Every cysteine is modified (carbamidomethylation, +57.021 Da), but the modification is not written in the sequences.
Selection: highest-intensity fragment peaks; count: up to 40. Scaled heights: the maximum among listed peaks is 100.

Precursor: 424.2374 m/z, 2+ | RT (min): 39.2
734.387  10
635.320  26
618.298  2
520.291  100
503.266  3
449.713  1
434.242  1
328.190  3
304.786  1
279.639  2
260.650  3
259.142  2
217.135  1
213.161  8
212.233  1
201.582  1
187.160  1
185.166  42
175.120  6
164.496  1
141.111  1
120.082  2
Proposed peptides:
  IVDPFTR | 99%
PTMs: none; Molecular formula: C39H62N10O11; Calculated monoisotopic mass: 846.4600 Da; Mass error: +0.3 ppm; Explained intensity: 94%; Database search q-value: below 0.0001; Taxon: Trichoplusia ni; Precursor neutral mass: 846.460 Da
Labelled peaks:
* 175.12 = y1 +R
* 520.29 = y4 +PFT
* 260.65 = y4 2+
* 635.32 = y5 +D
* 734.39 = y6 +V
* 213.16 = b2 +IV
* 328.19 = b3 +D
* 259.14 = y2-NH3
* 503.27 = y4-NH3
* 618.30 = y5-NH3
* 185.17 = a2
* 120.08 = Imm-F

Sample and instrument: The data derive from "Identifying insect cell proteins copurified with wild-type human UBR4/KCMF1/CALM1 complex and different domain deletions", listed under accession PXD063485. In terms of species, the sample is from Trichoplusia ni. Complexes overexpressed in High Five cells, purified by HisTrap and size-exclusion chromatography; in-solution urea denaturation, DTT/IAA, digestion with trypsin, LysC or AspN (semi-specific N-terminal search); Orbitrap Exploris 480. Experimental condition: strain: High Five cells; material: purified recombinant human UBR4/KCMF1/CALM1 complex with copurified insect proteins; extract: HisTrap affinity and size-exclusion purification. The digestion used trypsin. Acquisition details: instrument Orbitrap Exploris 480, fragmentation HCD.